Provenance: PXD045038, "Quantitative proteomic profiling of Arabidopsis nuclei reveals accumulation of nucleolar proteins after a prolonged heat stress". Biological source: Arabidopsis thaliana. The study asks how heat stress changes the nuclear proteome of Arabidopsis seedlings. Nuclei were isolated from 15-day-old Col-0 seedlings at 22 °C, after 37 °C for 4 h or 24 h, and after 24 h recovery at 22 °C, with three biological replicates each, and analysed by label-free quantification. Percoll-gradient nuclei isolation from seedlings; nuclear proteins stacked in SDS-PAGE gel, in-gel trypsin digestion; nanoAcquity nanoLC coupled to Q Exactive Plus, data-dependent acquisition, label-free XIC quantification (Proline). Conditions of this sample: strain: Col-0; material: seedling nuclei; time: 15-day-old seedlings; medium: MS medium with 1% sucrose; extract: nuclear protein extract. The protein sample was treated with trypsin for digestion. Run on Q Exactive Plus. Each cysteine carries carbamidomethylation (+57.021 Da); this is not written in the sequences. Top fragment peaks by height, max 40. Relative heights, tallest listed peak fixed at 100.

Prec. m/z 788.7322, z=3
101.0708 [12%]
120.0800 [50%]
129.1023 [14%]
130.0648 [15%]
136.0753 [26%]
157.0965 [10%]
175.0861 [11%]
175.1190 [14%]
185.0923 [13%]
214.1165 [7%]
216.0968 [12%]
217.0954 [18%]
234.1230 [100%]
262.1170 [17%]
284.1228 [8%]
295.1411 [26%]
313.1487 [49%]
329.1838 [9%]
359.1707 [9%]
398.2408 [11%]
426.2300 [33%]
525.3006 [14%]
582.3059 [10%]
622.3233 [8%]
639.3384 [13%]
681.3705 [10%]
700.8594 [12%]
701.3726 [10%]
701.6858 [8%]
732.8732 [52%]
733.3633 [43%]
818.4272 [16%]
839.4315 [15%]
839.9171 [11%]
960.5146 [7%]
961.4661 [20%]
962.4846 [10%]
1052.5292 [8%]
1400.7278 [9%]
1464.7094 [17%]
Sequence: NFPSQIVNPGESYLHVM[+15.9949]LFR - 90%
Modifications: oxidation on M17 | Formula: C108H162N28O30S | Explained intensity: 67% | Bond coverage: 8 of 19 | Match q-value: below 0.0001 | Precursor neutral mass: 2363.175 Da
Identified fragments:
y1: 175.1190
y4: 582.3059
y5: 681.3705
y6: 818.4272
y12: 1464.7094
y12++: 732.8732
y14++: 839.4315
b2: 262.1170
b3: 359.1707
y12-CH4SO: 1400.7278
a2: 234.1230
internal PS-CO: 157.0965
internal PS: 185.0923
internal VN: 214.1165
internal SQ: 216.0968
internal PGE: 284.1228
internal PSQ-H2O: 295.1411
internal PSQ: 313.1487
internal SQI: 329.1838
internal PSQIV: 525.3006
immonium Q: 101.0708
immonium F: 120.0800
immonium Y: 136.0753